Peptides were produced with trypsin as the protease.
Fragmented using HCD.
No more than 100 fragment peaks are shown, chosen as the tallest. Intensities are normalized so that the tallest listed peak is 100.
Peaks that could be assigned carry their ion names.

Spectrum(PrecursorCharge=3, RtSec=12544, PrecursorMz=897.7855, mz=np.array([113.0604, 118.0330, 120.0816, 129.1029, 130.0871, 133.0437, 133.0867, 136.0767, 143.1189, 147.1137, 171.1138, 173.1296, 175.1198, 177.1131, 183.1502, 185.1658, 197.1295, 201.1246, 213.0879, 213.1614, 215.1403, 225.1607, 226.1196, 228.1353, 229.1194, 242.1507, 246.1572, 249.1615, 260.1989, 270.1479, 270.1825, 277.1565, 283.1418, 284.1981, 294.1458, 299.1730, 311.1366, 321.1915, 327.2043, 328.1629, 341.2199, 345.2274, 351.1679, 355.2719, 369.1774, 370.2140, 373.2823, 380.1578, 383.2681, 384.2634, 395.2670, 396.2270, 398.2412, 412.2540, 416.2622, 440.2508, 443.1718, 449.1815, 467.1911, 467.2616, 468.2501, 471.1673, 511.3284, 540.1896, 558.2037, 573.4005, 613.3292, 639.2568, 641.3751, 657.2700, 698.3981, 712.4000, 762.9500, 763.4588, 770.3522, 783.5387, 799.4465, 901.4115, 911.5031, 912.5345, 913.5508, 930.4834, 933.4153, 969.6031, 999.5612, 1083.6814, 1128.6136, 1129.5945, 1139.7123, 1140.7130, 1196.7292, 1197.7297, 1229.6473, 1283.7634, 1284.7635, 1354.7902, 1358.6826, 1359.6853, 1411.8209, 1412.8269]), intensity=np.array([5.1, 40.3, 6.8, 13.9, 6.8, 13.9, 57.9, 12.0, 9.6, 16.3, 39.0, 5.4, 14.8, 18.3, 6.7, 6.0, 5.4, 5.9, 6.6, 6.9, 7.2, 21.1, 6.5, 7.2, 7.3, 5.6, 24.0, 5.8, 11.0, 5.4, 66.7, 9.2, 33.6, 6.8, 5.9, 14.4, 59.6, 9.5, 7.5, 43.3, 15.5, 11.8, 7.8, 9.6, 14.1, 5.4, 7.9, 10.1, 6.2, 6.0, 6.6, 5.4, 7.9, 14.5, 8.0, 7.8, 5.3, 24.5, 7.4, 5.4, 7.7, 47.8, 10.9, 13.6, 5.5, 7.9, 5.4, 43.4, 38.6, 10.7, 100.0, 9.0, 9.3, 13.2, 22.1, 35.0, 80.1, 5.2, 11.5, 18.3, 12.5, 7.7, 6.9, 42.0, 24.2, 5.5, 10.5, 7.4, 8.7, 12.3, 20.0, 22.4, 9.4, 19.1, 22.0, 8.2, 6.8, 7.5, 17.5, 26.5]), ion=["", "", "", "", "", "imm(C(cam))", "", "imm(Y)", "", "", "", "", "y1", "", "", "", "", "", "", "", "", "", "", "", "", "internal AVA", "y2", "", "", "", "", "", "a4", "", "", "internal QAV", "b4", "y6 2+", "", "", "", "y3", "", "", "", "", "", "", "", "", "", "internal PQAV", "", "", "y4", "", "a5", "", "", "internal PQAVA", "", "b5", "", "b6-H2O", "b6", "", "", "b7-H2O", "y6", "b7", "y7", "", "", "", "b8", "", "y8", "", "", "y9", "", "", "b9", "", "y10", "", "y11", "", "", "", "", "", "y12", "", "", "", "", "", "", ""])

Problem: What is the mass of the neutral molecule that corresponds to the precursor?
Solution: Multiplying (m/z − 1.00728) by 3 gives a neutral mass of 2690.335 Da.

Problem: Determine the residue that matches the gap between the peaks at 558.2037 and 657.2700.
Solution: A difference of 99.0663 is observed; it matches valine (V), residue mass 99.0684.

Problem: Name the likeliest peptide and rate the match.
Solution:
  (pyro)-QGAAC(cam)SVLYLTSVETESLTGPQAVAR | 99%

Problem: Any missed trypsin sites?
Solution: No missed sites.

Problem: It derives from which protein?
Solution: Tensin-2 (TNS2, Q63HR2), residues 1272 to 1297.

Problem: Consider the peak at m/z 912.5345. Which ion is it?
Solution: At m/z 912.5345: y9, corresponding to the last 9 residues (LTGPQAVAR), charge 1+.